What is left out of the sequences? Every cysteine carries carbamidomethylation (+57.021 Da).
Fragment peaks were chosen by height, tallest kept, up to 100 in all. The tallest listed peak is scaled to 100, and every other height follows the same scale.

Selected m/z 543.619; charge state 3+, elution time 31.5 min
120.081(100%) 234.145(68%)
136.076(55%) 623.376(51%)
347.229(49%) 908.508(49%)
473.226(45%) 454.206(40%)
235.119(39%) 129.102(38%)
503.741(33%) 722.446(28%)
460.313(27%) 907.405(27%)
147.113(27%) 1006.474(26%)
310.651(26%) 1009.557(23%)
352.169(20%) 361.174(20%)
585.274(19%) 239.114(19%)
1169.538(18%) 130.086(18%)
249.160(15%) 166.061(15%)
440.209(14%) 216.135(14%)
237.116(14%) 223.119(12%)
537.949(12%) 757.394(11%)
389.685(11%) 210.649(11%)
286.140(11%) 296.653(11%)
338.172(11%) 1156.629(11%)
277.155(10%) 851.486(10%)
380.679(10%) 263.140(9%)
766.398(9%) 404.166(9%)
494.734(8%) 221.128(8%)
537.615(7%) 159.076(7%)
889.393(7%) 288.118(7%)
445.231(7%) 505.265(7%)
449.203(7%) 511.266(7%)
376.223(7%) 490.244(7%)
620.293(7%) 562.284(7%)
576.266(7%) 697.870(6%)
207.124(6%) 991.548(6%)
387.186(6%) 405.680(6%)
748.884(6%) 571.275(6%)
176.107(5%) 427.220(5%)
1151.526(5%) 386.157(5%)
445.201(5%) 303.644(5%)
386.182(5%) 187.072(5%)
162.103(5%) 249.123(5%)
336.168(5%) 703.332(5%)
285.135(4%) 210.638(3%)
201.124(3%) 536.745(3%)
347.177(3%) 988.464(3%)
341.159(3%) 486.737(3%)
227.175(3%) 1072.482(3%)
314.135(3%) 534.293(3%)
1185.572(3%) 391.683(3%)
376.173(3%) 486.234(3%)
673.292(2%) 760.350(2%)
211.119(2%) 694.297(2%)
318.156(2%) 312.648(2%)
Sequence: PHTHFTGEVYILSK
Posterior probability: 99%
Could also be: n/a
Mods: none; Chemical formula: C76H113N19O21; Protein: Elongation factor Tu (tuf1, Q0K5Z9); Position in protein: 303-316
Peak identities: 120.081 is Imm-F, 234.145 is y2+, 136.076 is Imm-Y, 623.376 is y5+, 347.229 is y3+, 908.508 is y8+, 473.226 is b4+, 454.206 is b8++, 235.119 is b2+, 129.102 is y1-H2O+, 503.741 is b9++, 722.446 is y6+, 460.313 is y4+, 907.405 is b8+, 147.113 is y1+, 1006.474 is b9+, 310.651 is b5++, 1009.557 is y9+, 352.169 is b6-H2O++, 361.174 is b6++, 585.274 is b10++, 239.114 is int HT, 1169.538 is b10+, 130.086 is y1-NH3+, 249.160 is int YI-CO, 216.135 is y2-H2O+, 237.116 is b4++, 537.949 is prec-NH3+++, 757.394 is y13-H2O++, 389.685 is b7++, 286.140 is int GEV, 1156.629 is y10+, 277.155 is int YI, 851.486 is y7+, 380.679 is b7-H2O++, 263.140 is int VY, 766.398 is y13++, 494.734 is b9-H2O++, 221.128 is int FT-CO, 537.615 is prec-H2O+++, 159.076 is int TG, 889.393 is b8-H2O+, 288.118 is int TGE, 445.231 is a4+, 505.265 is int EVYI, 449.203 is int GEVY, 511.266 is y13+++, 376.223 is int VYI, 620.293 is b5+, 576.266 is b10-H2O++, 697.870 is y12++, 207.124 is a2+, 991.548 is y9-H2O+, 387.186 is int TGEV, 1151.526 is b10-H2O+, 445.201 is b8-H2O++, 386.182 is int THF, 187.072 is int GE, 249.123 is int FT, 336.168 is b3+, 703.332 is b6-H2O+, 285.135 is int HF, 201.124 is int LS, 988.464 is b9-H2O+, 227.175 is int IL, 376.173 is int HTH, 760.350 is b7-H2O+, 211.119 is int HT-CO, 318.156 is b3-H2O+

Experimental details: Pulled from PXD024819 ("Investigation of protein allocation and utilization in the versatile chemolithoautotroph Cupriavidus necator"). Organism: Cupriavidus necator H16. Experimental condition: strain: H16 (DSM 428); genome: GCA_000009285.2; material: whole cells; setting: chemostat steady state; medium: minimal medium, ammonium limitation (fructose carbon source); dilution rate: 0.20 per hour. The enzyme used for digestion was trypsin. Recorded with HCD fragmentation (instrument: Q Exactive HF).